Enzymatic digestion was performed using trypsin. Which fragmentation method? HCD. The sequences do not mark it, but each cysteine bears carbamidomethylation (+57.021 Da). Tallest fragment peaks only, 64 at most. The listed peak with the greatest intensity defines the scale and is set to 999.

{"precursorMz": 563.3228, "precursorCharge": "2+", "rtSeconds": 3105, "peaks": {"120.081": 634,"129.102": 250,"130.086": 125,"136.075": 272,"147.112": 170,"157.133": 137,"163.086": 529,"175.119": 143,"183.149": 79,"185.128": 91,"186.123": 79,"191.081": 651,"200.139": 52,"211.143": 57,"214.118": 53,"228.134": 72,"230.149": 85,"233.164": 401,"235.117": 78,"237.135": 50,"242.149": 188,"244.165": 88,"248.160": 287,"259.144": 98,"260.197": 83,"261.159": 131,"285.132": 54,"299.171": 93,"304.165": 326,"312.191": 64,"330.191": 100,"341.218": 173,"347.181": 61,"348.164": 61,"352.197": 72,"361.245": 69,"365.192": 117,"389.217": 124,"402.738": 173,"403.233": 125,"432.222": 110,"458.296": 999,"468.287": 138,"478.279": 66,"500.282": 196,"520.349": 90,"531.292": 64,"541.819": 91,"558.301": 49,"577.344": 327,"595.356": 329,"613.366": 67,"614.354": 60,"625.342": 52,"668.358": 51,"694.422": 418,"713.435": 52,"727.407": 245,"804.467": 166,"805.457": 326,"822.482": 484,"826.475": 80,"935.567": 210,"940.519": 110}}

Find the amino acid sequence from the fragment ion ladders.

Precursor (2+) at m/z 563.3228: neutral mass 1124.631 Da.

From the C-terminus, the y series, with water plus one proton (19.018) as its origin:
y1 147.112: +128.094 = K
y2 248.160: +101.048 = T
y3 361.245: +113.085 = L/I
y4 458.296: +97.051 = P
y5 595.356: +137.060 = H
y6 694.422: +99.066 = V
y7 822.482: +128.060 = Q
y8 935.567: +113.085 = L/I
Mass difference, last y ion to MH+: 190.07 = F with the terminal +43.01

b ions read from the N-terminal end; the starting point is a proton (1.007):
b1 191.081: +190.074 = F with the terminal +43.01
b2 304.165: +113.084 = L/I
b3 432.222: +128.057 = Q
b4 531.292: +99.070 = V

Peptide matched to the spectrum: [+43.0058]-FIQVHPITK, computed mass 1124.634 Da. Telling L from I takes more than these masses.

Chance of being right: 0.99
Peak identities: y4 = 458.30, b1 = 191.08, Imm-F = 120.08, a1 = 163.09, y7 = 822.48, y6 = 694.42, y5 = 595.36, y5-H2O = 577.34, b2 = 304.17, y7-NH3 = 805.46, y2 = 248.16, y1-H2O = 129.10, y8 = 935.57, int IQ = 242.15, y7-H2O++ = 402.74, int IQV = 341.22, y1 = 147.11, y7-H2O = 804.47, y8++ = 468.29, y1-NH3 = 130.09, y7-NH3++ = 403.23, int QVH = 365.19, b3 = 432.22, y2-H2O = 230.15, int PI-CO = 183.15, int HP = 235.12, int QV = 228.13, y3 = 361.25, int IQVH = 478.28, int PIT = 312.19, b4 = 531.29, int PI = 211.14, int QV-CO = 200.14, int VH = 237.14